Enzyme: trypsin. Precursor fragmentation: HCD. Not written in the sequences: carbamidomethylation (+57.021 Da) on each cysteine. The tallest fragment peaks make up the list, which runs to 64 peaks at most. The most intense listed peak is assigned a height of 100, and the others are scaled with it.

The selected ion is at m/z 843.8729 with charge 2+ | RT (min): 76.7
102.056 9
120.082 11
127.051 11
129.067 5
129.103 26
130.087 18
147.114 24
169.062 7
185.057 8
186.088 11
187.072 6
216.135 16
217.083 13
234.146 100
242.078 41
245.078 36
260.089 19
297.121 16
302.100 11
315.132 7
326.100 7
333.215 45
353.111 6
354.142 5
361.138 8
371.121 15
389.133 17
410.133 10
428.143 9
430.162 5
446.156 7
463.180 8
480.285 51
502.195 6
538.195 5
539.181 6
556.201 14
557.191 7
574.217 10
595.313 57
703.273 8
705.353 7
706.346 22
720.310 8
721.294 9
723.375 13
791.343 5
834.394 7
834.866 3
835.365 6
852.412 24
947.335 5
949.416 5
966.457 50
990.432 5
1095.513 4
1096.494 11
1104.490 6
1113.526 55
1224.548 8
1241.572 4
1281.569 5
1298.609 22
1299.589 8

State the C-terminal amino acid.
K (lysine).

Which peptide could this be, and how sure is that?
GSDEGQFNEQN[Deamidated]FVSK
Confidence in the match: 0.99

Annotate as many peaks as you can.
ion	m/z
y1	147.114
y2	234.146
y3	333.215
y4	480.285
y5	595.313
y6	723.375
y7	852.412
y8	966.457
y9	1113.526
y11	1298.609
b3	260.089
b4	389.133
b5	446.156
b6	574.217
y1-H2O	129.103
y1-NH3	130.087
y2-H2O	216.135
y6-NH3	706.346
y9-H2O	1095.513
y9-NH3	1096.494
b2-H2O	127.051
b3-H2O	242.078
b4-H2O	371.121
b5-H2O	428.143
b6-H2O	556.201
b6-NH3	557.191
b7-H2O	703.273
b9-NH3	947.335
a4	361.138
parent-H2O++	834.866
parent-NH3++	835.365
int EG-H2O	169.062
int GQ	186.088
int EG	187.072
int DE-CO	217.083
int DE	245.078
int EGQ-H2O	297.121
int DEG	302.100
int EGQ	315.132
int DEGQ	430.162
imm E	102.056
imm F	120.082